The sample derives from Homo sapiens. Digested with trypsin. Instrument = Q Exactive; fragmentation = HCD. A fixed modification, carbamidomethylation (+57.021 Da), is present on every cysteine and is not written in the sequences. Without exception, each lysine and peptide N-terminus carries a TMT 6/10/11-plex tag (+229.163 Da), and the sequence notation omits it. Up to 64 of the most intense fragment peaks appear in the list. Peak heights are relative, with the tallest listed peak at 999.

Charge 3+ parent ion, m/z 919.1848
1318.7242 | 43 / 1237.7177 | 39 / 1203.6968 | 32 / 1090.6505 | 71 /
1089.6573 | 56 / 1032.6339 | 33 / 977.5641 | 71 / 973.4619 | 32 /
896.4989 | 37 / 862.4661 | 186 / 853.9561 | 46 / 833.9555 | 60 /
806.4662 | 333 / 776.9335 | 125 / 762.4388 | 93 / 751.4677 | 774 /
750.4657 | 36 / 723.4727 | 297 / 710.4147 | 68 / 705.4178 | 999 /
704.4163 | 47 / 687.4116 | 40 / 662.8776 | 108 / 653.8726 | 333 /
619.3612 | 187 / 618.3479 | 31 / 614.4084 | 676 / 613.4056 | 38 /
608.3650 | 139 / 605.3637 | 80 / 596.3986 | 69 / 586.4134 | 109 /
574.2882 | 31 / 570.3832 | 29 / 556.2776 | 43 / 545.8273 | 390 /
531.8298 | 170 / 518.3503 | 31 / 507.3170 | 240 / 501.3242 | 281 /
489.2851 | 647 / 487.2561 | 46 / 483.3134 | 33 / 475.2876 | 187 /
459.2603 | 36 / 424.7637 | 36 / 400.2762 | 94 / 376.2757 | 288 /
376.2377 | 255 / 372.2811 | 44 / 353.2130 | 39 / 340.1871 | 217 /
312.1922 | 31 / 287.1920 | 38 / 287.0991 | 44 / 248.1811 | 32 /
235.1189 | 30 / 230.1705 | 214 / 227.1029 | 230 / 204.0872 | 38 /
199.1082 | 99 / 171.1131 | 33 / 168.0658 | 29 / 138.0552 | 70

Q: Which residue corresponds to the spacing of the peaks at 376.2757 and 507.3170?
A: Delta = 131.0413; match: methionine (M) (residue mass 131.0405).

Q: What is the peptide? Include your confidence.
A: GITLHPELFSIDNGLLTPTMK - confident, 99%

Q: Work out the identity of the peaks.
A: int GL 171.1131, int TP 199.1082, int PE 227.1029, intact tag 230.1705, int HP 235.1189, int DNG 287.0991, b1 287.1920, int LTP 312.1922, int PEL 340.1871, y4^2+ 353.2130, a2 372.2811, b5^2+ 376.2377, y1 376.2757, b2 400.2762, b6^2+ 424.7637, b3-18 483.3134, int PELF 487.2561, b7^2+ 489.2851, b3 501.3242, y2 507.3170, b8^2+ 545.8273, int PELFS 574.2882, a4 586.4134, b4-18 596.3986, y3 608.3650, b4 614.4084, b9^2+ 619.3612, b10-18^2+ 653.8726, b10^2+ 662.8776, y4-18 687.4116, y4 705.4178, b11-18^2+ 710.4147, a5 723.4727, b5 751.4677, b12^2+ 776.9335, y5 806.4662, b13^2+ 833.9555, b14-17^2+ 853.9561, b14^2+ 862.4661, b7 977.5641, y7 1032.6339, y8 1089.6573, b8 1090.6505, y9 1203.6968, b9 1237.7177, y10 1318.7242

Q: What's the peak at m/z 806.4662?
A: m/z: 806.4662 | Ion: y5 | Description: the last 5 residues (TPTMK), charge 1+

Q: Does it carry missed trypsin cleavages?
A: None present.